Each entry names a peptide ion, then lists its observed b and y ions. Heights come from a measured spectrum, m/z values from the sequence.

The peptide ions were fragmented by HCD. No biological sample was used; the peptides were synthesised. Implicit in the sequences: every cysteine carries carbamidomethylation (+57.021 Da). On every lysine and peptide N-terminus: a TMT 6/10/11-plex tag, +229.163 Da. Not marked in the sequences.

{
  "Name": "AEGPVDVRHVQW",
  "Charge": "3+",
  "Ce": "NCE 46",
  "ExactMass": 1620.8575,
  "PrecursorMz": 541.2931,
  "ions": [[487.271,100,"b3"],[798.419,65,"b6"],[430.250,42,"b2"],[527.298,41,"b8^2"],[301.207,19,"b1"],[683.393,10,"b5"],[897.488,9,"b7"],[205.097,7,"y1"],[595.828,6,"b9^2"],[824.453,5,"y6"],[584.324,4,"b4"],[939.480,3,"y7"],[725.384,2,"y5"],[1053.589,2,"b8"],[333.156,1,"y2"],[645.362,1,"b10^2"]]
}

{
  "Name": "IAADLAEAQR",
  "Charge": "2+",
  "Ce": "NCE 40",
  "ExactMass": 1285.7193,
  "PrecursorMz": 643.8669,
  "ions": [[713.440,100,"b5"],[343.254,88,"b1"],[687.378,46,"y6"],[374.215,45,"y3"],[944.480,45,"y9"],[414.291,41,"b2"],[873.442,39,"y8"],[175.119,25,"y1"],[913.519,24,"b7"],[574.294,16,"y5"],[802.405,7,"y7"],[600.355,5,"b4"],[303.178,4,"y2"],[503.257,4,"y4"]]
}

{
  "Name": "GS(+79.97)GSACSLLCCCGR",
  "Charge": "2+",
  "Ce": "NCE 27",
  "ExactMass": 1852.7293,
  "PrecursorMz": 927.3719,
  "ions": [[454.190,100,"b2"],[1400.554,88,"y12"],[712.232,67,"y5"],[825.316,61,"y6"],[552.202,37,"y4"],[1025.432,35,"y8"],[1185.463,35,"y9"],[829.311,34,"b6"],[175.119,33,"y1"],[669.281,33,"b5"],[938.401,31,"y7"],[287.192,30,"b1"],[1142.511,27,"b9"],[598.244,22,"b4"],[1256.500,22,"y10"],[392.171,15,"y3"],[232.140,14,"y2"],[1343.532,14,"y11"],[1029.427,11,"b8"]]
}

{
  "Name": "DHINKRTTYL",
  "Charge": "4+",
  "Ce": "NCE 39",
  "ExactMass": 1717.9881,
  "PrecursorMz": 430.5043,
  "ions": [[345.197,100,"b1"],[482.256,79,"b2"],[562.835,47,"y7^2"],[132.102,26,"y1"],[241.632,19,"b2^2"],[475.617,16,"b8^3"],[619.377,15,"y8^2"],[408.252,8,"b6^3"],[441.935,8,"b7^3"],[355.195,7,"b4^2"],[356.219,6,"b5^3"],[533.824,6,"b5^2"],[295.165,5,"y2"],[505.813,4,"y6^2"],[529.972,4,"b9^3"],[595.340,4,"b3"],[458.940,2,"y9^3"],[298.174,1,"b3^2"],[653.362,1,"y5"]]
}

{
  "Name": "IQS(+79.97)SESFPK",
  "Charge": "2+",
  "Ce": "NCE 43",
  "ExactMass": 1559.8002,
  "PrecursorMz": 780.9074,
  "ions": [[473.328,100,"y2"],[343.254,54,"b1"],[376.276,31,"y1"],[471.313,25,"b2"],[620.397,7,"y3"],[707.429,7,"y4"],[923.504,3,"y6"]]
}

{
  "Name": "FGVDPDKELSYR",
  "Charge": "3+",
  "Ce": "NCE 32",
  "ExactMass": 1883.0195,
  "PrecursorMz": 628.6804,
  "ions": [[618.843,100,"y8^2"],[648.355,53,"b4"],[512.803,18,"y6^2"],[175.119,5,"y1"],[673.871,5,"b8^2"],[860.435,5,"b6"],[377.239,3,"b1"],[533.328,3,"b3"],[538.298,3,"y4"],[730.414,3,"b9^2"],[754.401,3,"y11^2"],[773.930,3,"b10^2"],[855.461,3,"b11^2"],[609.350,2,"b7^2"],[434.260,1,"b2"]]
}

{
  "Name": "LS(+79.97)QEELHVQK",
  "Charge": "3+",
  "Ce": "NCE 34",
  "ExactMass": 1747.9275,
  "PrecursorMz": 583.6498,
  "ions": [[504.334,100,"y2"],[603.403,79,"y3"],[376.276,45,"y1"],[370.734,43,"y4^2"],[1009.480,22,"b6"],[740.462,16,"y4"],[896.396,15,"b5"],[427.276,14,"y5^2"],[343.254,11,"b1"],[573.773,11,"b7^2"],[767.354,9,"b4"],[491.798,2,"y6^2"],[252.671,1,"y2^2"],[623.308,1,"b8^2"],[853.546,1,"y5"]]
}

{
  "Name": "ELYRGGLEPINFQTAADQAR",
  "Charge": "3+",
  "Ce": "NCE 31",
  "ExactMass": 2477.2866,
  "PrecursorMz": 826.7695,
  "ions": [[574.319,100,"b8^2"],[374.215,72,"y3"],[1053.047,67,"b17^2"],[736.409,50,"b11^2"],[1331.670,49,"y12"],[732.363,42,"y7"],[873.972,35,"b13^2"],[1121.533,32,"y10"],[679.388,31,"b10^2"],[809.943,27,"b12^2"],[860.422,27,"y8"],[1147.631,21,"b8"],[175.119,20,"y1"],[631.316,20,"y6"],[622.845,19,"b9^2"],[1007.490,19,"y9"],[924.496,16,"b14^2"],[1060.548,14,"y19^2"],[666.339,13,"y12^2"],[960.015,13,"b15^2"],[1152.595,11,"b19^2"],[509.798,9,"b7^2"],[995.533,9,"b16^2"],[359.213,8,"b1"],[396.234,7,"b4^2"],[489.242,7,"y4"],[1117.076,7,"b18^2"],[1357.768,6,"b10"],[1234.617,5,"y11"],[1471.811,5,"b11"],[246.156,4,"y2"],[635.360,4,"b3"],[1004.006,4,"y18^2"],[453.256,3,"b6^2"],[1687.840,3,"y16"],[472.297,2,"b2"],[844.424,2,"y16^2"],[922.474,2,"y17^2"]]
}

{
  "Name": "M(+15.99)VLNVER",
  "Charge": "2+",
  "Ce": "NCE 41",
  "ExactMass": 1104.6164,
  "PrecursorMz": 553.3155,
  "ions": [[175.119,100,"y1"],[729.425,22,"y6"],[630.357,13,"y5"],[476.274,11,"b2"],[703.401,10,"b4"],[304.162,7,"y2"],[377.206,7,"b1"],[517.273,7,"y4"],[403.230,6,"y3"],[589.358,4,"b3"],[802.469,2,"b5"]]
}

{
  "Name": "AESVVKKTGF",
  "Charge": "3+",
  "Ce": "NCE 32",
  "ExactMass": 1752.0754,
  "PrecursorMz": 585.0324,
  "ions": [[662.424,100,"y8^2"],[726.945,90,"y9^2"],[430.250,36,"b2"],[681.413,35,"y4"],[569.373,31,"y6^2"],[301.207,29,"b1"],[616.350,27,"b4"],[536.842,26,"b6^2"],[715.419,25,"b5"],[519.839,19,"y5^2"],[517.282,18,"b3"],[618.908,17,"y7^2"]]
}

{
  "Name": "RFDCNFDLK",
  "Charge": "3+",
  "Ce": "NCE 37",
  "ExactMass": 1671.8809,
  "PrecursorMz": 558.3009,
  "ions": [[324.687,100,"b3^2"],[489.360,65,"y2"],[592.771,65,"b7^2"],[376.276,50,"y1"],[604.387,41,"y3"],[461.724,17,"b5^2"],[648.367,15,"b3"],[1025.529,14,"y6"],[1184.536,14,"b7"],[922.440,9,"b5"],[535.258,7,"b6^2"],[193.639,6,"b1^2"],[404.702,6,"b4^2"],[386.271,5,"b1"],[865.498,5,"y5"],[649.313,3,"b8^2"],[533.340,2,"b2"],[808.397,2,"b4"],[1069.509,2,"b6"],[1297.620,2,"b8"],[267.173,1,"b2^2"],[1140.556,1,"y7"]]
}

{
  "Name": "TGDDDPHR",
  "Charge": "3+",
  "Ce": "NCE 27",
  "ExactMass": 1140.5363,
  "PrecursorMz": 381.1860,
  "ions": [[205.119,100,"y3^2"],[733.320,41,"b5"],[409.231,27,"y3"],[312.178,26,"y2"],[618.293,22,"b4"],[503.266,19,"b3"],[175.119,11,"y1"],[262.632,5,"y4^2"],[388.239,5,"b2"],[320.146,4,"y5^2"],[156.593,3,"y2^2"],[331.218,2,"b1"],[524.258,2,"y4"],[639.284,1,"y5"]]
}